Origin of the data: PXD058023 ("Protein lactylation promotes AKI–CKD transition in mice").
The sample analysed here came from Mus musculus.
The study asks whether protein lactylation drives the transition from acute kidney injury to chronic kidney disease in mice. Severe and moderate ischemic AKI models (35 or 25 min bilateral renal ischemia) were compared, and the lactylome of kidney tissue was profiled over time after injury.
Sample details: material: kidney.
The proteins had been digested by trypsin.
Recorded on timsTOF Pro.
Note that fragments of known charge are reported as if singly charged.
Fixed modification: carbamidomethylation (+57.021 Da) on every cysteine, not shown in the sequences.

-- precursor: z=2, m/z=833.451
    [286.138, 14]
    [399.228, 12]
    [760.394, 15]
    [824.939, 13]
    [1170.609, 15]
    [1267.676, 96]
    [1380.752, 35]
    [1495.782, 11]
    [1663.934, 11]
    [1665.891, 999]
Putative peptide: AVDIPHMDIEALK(+86.04)K (0.30)
Ion assignments:
| m/z | ion |
|---|---|
| 286.138 | b3 |
| 399.228 | b4 |
| 760.394 | b13(2+) |
| 824.939 | p-17(2+) |
| 1170.609 | y9 |
| 1267.676 | y10 |
| 1380.752 | y11 |
| 1495.782 | y12 |
| 1665.891 | p |